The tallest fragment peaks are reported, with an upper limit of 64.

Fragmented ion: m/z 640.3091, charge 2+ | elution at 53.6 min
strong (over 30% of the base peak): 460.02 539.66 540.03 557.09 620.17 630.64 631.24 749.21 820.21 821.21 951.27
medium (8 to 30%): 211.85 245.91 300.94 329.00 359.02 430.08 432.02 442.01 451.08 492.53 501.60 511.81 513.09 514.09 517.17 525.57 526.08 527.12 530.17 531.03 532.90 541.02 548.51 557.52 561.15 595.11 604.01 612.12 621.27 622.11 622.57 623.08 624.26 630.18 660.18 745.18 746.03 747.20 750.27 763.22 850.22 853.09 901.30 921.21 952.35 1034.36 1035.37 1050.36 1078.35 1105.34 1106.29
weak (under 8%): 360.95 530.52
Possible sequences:
  ASAVMAECSALAR | 99%
Modifications: none
Chemical formula: C51H90N16O18S2
Calculated monoisotopic mass: 1278.6060 Da
Mass error: -1.9 ppm
Explained intensity: 63%
Bond coverage: 11 of 12
Identified fragments: 245.91 -> y2 | 359.02 -> y3 | 430.08 -> y4 | 517.17 -> y5 | 620.17 -> y6 | 749.21 -> y7 | 820.21 -> y8 | 951.27 -> y9 | 1050.36 -> y10 | 525.57 -> y10 2+ | 561.15 -> y11 2+ | 329.00 -> b4 | 460.02 -> b5 | 531.03 -> b6 | 660.18 -> b7 | 763.22 -> b8 | 850.22 -> b9 | 921.21 -> b10 | 1034.36 -> b11 | 1105.34 -> b12 | 211.85 -> b3-H2O | 442.01 -> b5-H2O | 513.09 -> b6-H2O | 745.18 -> b8-H2O | 300.94 -> a4 | 432.02 -> a5 | 631.24 -> precursor-H2O 2+ | 621.27 -> y6 M+1 | 750.27 -> y7 M+1 | 821.21 -> y8 M+1 | 952.35 -> y9 M+1 | 1035.37 -> b11 M+1 | 1106.29 -> b12 M+1

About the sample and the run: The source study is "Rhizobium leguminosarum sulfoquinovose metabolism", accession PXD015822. Sampled organism(s): Rhizobium cf. leguminosarum. Experimental condition: material: whole cell lysate; treatment: sulfoquinovose. For digestion, trypsin was used. The instrument in this experiment was LTQ Orbitrap Elite; ions were fragmented by CID. Expect fragment mass errors of up to 0.5 m/z.